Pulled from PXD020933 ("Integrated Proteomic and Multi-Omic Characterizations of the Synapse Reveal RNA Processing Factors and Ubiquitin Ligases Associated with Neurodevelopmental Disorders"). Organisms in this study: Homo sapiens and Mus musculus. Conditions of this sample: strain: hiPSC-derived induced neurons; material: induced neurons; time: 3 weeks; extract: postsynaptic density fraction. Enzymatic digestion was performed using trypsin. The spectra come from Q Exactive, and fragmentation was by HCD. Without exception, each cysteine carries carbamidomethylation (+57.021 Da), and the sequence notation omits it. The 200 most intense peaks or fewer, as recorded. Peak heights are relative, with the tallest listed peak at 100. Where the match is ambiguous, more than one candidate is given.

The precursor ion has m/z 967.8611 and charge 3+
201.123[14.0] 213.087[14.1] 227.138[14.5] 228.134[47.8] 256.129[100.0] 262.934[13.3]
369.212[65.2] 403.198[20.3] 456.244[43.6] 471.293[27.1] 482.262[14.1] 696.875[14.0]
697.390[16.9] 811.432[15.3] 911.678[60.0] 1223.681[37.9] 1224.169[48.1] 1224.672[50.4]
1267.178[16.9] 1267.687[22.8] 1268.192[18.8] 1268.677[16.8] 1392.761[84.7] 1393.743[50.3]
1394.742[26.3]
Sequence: [+27.9949]-NLISPDLGVVFLNVPENLKNPEPNIK
Confidence: low
Measured neutral mass: 2900.561 Da
Peak annotations: 201.123 = int IS | 213.087 = int PD | 228.134 = a2 | 256.129 = b2 | 369.212 = b3 | 456.244 = b4 | 471.293 = y4 | 482.262 = int PDLGV | 696.875 = y12++ | 697.390 = y6 | 811.432 = y7 | 1223.681 = y22++ | 1267.178 = y23++ | 1267.687 = y23++ 13C | 1268.192 = y23++ 13C2 | 1392.761 = y12 | 1393.743 = b13-NH3 | 1394.742 = b13-NH3 13C